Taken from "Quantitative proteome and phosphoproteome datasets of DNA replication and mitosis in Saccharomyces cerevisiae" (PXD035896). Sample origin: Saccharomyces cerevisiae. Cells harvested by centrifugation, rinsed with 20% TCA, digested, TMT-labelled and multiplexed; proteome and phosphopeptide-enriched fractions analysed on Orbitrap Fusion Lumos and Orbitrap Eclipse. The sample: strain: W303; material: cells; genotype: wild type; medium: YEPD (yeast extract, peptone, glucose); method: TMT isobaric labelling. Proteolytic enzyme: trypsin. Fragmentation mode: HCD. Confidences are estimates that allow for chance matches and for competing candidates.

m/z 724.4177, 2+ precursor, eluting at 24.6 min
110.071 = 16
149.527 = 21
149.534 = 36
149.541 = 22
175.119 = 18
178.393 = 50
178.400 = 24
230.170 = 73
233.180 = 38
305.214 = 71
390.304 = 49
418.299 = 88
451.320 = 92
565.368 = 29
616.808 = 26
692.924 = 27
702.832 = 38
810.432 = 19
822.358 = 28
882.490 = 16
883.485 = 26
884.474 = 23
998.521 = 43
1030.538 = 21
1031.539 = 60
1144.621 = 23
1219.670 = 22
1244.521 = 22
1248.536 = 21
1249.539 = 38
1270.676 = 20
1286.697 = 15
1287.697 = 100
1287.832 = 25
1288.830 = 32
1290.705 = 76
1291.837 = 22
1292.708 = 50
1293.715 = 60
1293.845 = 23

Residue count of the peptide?
7 residues.

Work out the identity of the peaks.
ion	m/z
y1 +K(tmtpro)	451.320
y6	1030.538
b1 +(tmtpro)-I	418.299
b2 +F	565.368
b5 +TTD	882.490
a1	390.304
intact tag	305.214

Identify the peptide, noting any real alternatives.
- (tmtpro)-IFTTDDK(tmtpro), probability 95%

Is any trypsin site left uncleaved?
No, none.

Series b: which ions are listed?
b1, b2 and b5.

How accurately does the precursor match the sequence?
The error is -0.5 ppm relative to the theoretical m/z of 724.4180.